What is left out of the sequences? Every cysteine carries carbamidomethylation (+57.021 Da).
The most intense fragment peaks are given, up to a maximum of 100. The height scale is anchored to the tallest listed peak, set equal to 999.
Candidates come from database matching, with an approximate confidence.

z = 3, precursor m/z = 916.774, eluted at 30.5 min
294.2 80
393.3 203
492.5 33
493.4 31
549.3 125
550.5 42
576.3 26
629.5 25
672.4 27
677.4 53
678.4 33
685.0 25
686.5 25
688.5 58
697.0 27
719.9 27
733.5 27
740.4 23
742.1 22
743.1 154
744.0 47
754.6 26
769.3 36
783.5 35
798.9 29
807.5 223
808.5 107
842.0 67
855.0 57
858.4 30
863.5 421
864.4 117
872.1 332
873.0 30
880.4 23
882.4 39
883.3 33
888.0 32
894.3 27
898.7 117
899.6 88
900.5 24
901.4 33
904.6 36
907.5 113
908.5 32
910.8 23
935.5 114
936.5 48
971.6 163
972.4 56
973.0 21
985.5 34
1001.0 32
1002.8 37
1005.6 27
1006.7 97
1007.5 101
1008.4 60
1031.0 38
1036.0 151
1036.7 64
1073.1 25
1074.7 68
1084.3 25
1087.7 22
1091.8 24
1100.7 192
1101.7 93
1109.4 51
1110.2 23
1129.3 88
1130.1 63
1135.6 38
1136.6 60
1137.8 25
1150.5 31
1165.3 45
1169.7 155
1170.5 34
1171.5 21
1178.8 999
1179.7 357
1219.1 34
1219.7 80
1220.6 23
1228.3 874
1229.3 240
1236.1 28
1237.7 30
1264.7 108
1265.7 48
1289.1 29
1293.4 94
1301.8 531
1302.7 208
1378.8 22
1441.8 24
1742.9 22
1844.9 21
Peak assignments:
ion	m/z
y2 +FK	294.2
y3 +V	393.3
y4 +V	492.5
y5 +G	549.3
y8 +QEE	935.5
y9 +A	1006.7
y10 +E	1135.6
y11 +E	1264.7
y15^2	882.4
y18^2 +PAE	1031.0
b9	985.5
b12^2 +QEE	686.5
b13^2 +I	743.1
b15 +EE	1742.9
b15^2	872.1
b16^2 +A	907.5
b17^2 +Q	971.6
b18^2 +E	1036.0
b19^2 +E	1100.7
b20^2 +G	1129.3
b21^2 +V	1178.8
b22^2 +V	1228.3
b23^2 +F	1301.8
b16-H2O^2	898.7
b21-H2O^2	1169.7
y7 or b14^2	807.5
y5 isotope	550.5
y8 isotope	936.5
y11 isotope	1265.7
Top hit: RTVAEMPAEQEEIEEAQEEGVVFK
Conf.: 99%
Lower-ranked matches: none
Mods: none
Intensity explained: 57%
Precursor neutral mass: 2747.300 Da
Order not fixed by the main ion series: R1-M6, P7-E9, Q10-E12

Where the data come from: The biological material was derived from Eubacterium limosum. The sample was digested using trypsin. The data come from Orbitrap Fusion. Fragment m/z values are accurate only to about 0.5.